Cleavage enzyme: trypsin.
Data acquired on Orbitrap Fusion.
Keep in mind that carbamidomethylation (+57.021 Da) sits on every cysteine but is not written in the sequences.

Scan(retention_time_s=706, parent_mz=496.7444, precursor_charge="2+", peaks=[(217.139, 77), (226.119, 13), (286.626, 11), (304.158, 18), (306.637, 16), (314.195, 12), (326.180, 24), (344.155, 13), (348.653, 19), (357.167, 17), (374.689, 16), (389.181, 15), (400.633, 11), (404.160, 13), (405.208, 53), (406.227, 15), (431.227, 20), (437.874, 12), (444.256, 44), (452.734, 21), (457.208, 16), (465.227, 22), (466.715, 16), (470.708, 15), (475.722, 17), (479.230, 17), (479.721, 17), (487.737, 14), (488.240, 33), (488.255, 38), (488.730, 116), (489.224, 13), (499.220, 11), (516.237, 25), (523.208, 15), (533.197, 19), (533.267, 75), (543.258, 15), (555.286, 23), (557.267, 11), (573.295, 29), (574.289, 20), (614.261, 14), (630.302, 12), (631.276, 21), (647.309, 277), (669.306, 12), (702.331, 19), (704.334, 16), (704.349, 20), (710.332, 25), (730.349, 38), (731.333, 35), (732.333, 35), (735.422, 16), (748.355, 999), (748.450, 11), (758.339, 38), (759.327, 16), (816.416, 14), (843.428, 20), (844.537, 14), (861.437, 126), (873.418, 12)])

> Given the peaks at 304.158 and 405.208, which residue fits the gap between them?
A gap of 101.050 fits threonine (T), residue mass 101.048.

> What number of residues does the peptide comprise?
Length: 8 residues.

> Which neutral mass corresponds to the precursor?
991.474 Da. Working: subtract the proton mass 1.00728 from the m/z, then multiply by 2.

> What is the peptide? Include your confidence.
MITNQTER
Match confidence: very high, 99%

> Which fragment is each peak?
y6 = 748.355, y5 = 647.309, y7 = 861.437, a2 = 217.139, y4 = 533.267, y3 = 405.208, y6-H2O = 730.349, y6-NH3 = 731.333, parent-NH3++ = 488.240, y4-NH3 = 516.237, y7-H2O = 843.428, y7++ = 431.227, y2 = 304.158, y6++ = 374.689, parent-H2O++ = 487.737, int(TNQ) = 344.155

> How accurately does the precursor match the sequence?
Taking 496.7451 as the calculated m/z, the error equals -1.4 ppm.

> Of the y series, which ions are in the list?
y2, y3, y4, y5, y6 and y7.

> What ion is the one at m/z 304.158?
m/z 304.158 = y2; the last 2 residues (ER), charge 1+.